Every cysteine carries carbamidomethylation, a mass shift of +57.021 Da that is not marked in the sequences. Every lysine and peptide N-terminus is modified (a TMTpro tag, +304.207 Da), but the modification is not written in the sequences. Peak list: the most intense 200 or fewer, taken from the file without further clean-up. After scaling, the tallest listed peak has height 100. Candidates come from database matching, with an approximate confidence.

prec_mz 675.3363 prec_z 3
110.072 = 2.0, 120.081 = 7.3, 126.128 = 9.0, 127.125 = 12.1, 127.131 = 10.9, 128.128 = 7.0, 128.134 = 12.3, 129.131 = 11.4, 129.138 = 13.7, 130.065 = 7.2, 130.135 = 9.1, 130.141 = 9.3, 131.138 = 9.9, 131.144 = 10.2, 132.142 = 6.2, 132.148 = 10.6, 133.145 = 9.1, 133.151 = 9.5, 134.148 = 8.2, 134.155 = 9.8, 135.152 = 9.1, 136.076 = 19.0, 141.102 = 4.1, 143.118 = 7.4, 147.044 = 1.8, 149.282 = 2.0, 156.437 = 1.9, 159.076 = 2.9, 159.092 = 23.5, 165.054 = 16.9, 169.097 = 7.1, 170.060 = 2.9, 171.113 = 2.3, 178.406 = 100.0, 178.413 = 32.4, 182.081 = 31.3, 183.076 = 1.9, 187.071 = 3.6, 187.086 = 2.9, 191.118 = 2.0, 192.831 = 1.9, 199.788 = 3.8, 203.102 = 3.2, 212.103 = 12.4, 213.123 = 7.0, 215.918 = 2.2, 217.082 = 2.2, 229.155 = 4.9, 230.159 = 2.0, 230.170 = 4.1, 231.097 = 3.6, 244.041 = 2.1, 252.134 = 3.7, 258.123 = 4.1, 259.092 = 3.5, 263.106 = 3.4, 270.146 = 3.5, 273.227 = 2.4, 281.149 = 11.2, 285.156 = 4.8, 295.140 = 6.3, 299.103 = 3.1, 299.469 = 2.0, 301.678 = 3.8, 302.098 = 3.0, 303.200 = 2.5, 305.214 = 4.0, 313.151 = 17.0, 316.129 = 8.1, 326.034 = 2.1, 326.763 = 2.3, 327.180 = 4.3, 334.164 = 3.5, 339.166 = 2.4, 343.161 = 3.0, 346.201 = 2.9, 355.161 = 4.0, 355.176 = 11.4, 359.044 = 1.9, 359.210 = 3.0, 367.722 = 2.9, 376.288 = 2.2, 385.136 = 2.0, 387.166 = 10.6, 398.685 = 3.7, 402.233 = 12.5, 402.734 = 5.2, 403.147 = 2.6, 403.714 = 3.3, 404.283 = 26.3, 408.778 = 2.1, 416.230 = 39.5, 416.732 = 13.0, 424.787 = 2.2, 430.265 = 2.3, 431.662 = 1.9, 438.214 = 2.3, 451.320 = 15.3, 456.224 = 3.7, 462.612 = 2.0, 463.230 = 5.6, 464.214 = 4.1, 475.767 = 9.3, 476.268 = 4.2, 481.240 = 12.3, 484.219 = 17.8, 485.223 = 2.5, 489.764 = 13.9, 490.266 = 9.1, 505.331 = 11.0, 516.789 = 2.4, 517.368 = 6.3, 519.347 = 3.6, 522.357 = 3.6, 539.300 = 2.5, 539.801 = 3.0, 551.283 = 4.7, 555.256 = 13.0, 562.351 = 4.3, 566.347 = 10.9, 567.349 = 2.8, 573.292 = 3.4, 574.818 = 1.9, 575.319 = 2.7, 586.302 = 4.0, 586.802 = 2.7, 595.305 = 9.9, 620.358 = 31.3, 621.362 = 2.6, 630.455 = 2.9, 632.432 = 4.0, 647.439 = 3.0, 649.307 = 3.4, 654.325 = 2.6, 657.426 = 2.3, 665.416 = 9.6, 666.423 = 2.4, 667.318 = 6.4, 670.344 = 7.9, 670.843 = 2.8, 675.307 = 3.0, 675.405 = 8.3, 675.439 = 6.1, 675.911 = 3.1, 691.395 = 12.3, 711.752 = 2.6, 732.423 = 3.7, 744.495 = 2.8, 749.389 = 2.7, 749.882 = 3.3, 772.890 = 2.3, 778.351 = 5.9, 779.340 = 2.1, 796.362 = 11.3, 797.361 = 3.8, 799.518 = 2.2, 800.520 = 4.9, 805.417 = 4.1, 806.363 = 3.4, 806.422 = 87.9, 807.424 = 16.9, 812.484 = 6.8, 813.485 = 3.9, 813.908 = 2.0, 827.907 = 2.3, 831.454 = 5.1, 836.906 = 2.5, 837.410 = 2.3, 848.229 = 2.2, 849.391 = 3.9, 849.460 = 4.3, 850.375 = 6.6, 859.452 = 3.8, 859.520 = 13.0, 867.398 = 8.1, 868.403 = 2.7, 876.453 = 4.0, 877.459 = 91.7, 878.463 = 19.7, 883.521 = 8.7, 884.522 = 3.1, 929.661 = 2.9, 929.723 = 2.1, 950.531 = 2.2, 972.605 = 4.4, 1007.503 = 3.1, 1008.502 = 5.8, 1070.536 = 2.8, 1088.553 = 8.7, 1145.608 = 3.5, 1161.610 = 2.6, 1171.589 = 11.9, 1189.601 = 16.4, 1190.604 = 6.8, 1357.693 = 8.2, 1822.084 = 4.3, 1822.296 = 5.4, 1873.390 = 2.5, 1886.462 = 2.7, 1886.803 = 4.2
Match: VTDADAPNTPAWEAVY (99%)
PTMs: only the fixed ones
Chemical formula: C85[13C]7H135N19[15N]2O30
Explained intensity: 49%
Protein: Cadherin-1 (CDH1, P12830)
Residues: 398-413
Observed mass: 2022.987 Da
Termini: one end was not made by the enzyme
Stretches of unproven order: P7-N8, P10-A11, W12-A14
Explained peaks: 126.128 reporter | 127.125 reporter | 127.131 reporter | 128.128 reporter | 128.134 reporter | 129.131 reporter | 129.138 reporter | 130.135 reporter | 130.141 reporter | 131.138 reporter | 131.144 reporter | 132.142 reporter | 132.148 reporter | 133.145 reporter | 133.151 reporter | 134.148 reporter | 134.155 reporter | 135.152 reporter | 136.076 imm(Y) | 159.092 imm(W) | 182.081 y1 | 252.134 int TPA-H2O | 270.146 int TPA | 281.149 y2 | 295.140 int PNT-H2O | 302.098 int DAD | 305.214 tag ion | 313.151 int PNT | 355.161 int ADAP | 355.176 int PAW | 376.288 a1 | 387.166 int AWE | 403.147 int TDAD | 404.283 b1 | 456.224 int TPAW | 481.240 int PNTPA | 484.219 int PAWE | 485.223 int PAWE isotope | 505.331 b2 | 555.256 int PAWEA | 620.358 b3 | 621.362 b3 isotope | 654.325 int PAWEAV | 667.318 int PNTPAW | 691.395 b4 | 806.422 b5 | 807.424 b5 isotope | 849.460 a6 | 859.452 b6-H2O | 877.459 b6 | 878.463 b6 isotope | 1070.536 b8-H2O | 1088.553 b8 | 1161.610 a9 | 1171.589 b9-H2O | 1189.601 b9 | 1190.604 b9 isotope | 1357.693 b11

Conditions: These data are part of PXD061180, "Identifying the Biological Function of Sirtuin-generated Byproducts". Source species: Homo sapiens. Sample details: strain: HCT116; material: cell lysate; extract: soluble fraction after 48-58 °C heat gradient; multiplexed treatments: water control, O-acetyl-ADP-ribose, ADP-ribose, nicotinamide, NAD, AMP (1 mM each). Digested with trypsin. For these measurements the instrument was Orbitrap Fusion Lumos and fragmentation was done by HCD.